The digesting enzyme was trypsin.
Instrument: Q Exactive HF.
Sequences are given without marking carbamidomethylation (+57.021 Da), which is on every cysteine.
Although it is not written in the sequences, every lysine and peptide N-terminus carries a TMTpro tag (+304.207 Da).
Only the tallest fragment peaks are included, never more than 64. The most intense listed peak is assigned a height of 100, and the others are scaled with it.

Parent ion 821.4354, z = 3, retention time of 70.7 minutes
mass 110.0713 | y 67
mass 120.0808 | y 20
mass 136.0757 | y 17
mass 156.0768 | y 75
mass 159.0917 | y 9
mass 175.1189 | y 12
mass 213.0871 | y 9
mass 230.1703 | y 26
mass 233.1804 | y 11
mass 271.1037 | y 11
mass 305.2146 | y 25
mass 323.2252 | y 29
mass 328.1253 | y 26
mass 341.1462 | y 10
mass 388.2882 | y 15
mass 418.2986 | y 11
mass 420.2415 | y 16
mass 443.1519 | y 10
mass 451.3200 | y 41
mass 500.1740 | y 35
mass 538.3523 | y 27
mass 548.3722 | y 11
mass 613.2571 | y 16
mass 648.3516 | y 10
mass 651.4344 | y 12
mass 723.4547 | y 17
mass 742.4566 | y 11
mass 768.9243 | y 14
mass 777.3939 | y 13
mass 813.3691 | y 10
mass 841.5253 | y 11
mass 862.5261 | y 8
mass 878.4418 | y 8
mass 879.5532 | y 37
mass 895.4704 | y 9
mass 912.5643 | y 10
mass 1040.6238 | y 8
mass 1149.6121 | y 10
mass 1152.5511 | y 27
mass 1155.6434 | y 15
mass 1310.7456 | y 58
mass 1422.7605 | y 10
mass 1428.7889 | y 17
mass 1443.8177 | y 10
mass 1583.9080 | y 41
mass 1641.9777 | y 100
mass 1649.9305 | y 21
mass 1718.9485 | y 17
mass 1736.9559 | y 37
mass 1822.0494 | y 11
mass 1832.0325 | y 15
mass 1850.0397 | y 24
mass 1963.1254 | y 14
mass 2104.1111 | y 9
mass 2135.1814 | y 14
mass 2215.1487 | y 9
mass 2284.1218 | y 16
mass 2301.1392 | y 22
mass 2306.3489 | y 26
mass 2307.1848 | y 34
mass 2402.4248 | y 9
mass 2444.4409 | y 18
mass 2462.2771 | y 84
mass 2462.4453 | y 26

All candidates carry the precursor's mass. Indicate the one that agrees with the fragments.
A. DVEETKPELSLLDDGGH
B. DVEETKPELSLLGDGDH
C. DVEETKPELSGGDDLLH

B = DVEETKPELSLLGDGDH. b and y ions with a match: 16 for A, 19 for B and 12 for C.

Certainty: almost certain
Assignments: imm H at 110.0713 | y1 at 156.0768 | y2 at 271.1037 | cleaved tag at 305.2146 | y3 at 328.1253 | b1 at 420.2415 | y4 at 443.1519 | y5 at 500.1740 | y6 at 613.2571 | b3 at 648.3516 | b8++ at 768.9243 | b4 at 777.3939 | y8 at 813.3691 | b5 at 878.4418 | y11 at 1152.5511 | b6 at 1310.7456 | b9 at 1649.9305 | b10-H2O at 1718.9485 | b10 at 1736.9559 | a11 at 1822.0494 | b11-H2O at 1832.0325 | b11 at 1850.0397 | b12 at 1963.1254 | b14 at 2135.1814 | precursor at 2462.2771